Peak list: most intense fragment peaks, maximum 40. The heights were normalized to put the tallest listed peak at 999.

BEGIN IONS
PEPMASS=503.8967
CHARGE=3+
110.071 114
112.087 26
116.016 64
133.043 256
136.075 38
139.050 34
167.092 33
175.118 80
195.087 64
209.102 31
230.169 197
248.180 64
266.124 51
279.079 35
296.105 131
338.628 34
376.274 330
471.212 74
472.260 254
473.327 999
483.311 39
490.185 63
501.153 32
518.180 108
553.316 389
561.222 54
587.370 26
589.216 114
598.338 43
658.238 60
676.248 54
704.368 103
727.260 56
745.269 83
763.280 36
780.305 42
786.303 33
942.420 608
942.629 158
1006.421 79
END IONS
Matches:
  C(+57.02)YGHASSC(+57.02)NPK(+229.16) (prob. 0.99)
Precursor error: -1.4 ppm; Bond coverage: 7 of 10; Taxon: Nematostella vectensis; Neutral mass: 1508.668 Da; Residues whose order the peaks leave open: C1-H4
Peak identities: y1 376.274; y2 473.327; y3 587.370; b4 518.180; b5 589.216; b6 676.248; b6++ 338.628; b7 763.280; b6-H2O 658.238; b7-H2O 745.269; a1 133.043; a2 296.105; a4 490.185; a5 561.222; internal GH-CO 167.092; internal GH 195.087; internal HA 209.102; internal GHA 266.124; immonium H 110.071; immonium Y 136.075; whole tag 230.169

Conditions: The sample derives from Nematostella vectensis. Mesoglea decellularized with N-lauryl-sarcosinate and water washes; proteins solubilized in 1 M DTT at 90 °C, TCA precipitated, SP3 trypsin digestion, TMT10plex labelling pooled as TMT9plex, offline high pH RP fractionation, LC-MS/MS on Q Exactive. Conditions of this sample: material: decellularized mesoglea (extracellular matrix). Enzyme used for proteolysis: trypsin. Measured on Q Exactive.